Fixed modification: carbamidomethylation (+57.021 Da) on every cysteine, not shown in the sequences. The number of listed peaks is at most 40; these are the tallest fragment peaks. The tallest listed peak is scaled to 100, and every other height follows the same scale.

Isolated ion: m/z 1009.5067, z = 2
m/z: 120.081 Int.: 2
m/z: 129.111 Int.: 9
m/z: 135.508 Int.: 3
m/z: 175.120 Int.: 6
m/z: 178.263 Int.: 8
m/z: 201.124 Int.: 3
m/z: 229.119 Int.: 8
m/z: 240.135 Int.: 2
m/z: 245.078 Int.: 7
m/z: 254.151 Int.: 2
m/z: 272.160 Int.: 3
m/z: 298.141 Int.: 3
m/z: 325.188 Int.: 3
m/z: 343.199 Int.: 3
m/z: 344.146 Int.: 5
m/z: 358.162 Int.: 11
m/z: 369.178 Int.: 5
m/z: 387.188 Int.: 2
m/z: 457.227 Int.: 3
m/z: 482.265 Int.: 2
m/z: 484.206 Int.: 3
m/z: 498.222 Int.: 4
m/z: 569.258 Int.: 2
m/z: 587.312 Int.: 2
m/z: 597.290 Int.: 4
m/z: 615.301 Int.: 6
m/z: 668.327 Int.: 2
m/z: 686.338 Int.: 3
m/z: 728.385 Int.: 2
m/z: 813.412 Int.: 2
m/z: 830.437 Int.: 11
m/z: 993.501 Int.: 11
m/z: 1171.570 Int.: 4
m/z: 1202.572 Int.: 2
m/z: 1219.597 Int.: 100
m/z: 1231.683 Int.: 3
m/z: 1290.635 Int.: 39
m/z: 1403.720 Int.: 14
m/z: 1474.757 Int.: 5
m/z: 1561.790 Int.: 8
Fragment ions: y1 175.120, y7 830.437, y8 993.501, y10 1219.597, y11 1290.635, y12 1403.720, y13 1474.757, y14 1561.790, b2 229.119, b3 358.162, b4 457.227, b6 615.301, b7 728.385, y7-NH3 813.412, y10-NH3 1202.572, b6-H2O 597.290, a2 201.124, int. DE 245.078, int. SAL-H2O 254.151, int. SAL 272.160, int. APE 298.141, int. SALA 343.199, int. DEV 344.146, int. EVSA 387.188
Proposed peptide: LDEVSALAPEYPGWMLAR
Certainty: very high, 99%
Modified residues: none | Chemical formula: C92H140N22O27S | Calculated monoisotopic mass: 2016.9979 Da | Intensity explained: 82% | Backbone bonds with an ion: 10 of 17 | Protein match: Probable oxidoreductase protein (RHE_CH00818, Q2KC07) | Protein positions: 318-335 | Taxon: Rhizobium etli | Measured neutral mass: 2016.999 Da | Order not fixed by the main ion series: L1-D2, P9-E10, P12-A17

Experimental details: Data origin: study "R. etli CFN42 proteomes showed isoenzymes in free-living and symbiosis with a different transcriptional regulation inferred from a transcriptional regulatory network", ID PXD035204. The sample was taken from Rhizobium etli CFN 42. Recorded for this sample: strain: CFN42; material: free-living cells; setting: free-living culture; time: 6 h growth; medium: minimal medium with ammonium chloride and succinate. Digestion of the proteins employed trypsin. Mass spectrometer LTQ, fragmentation HCD.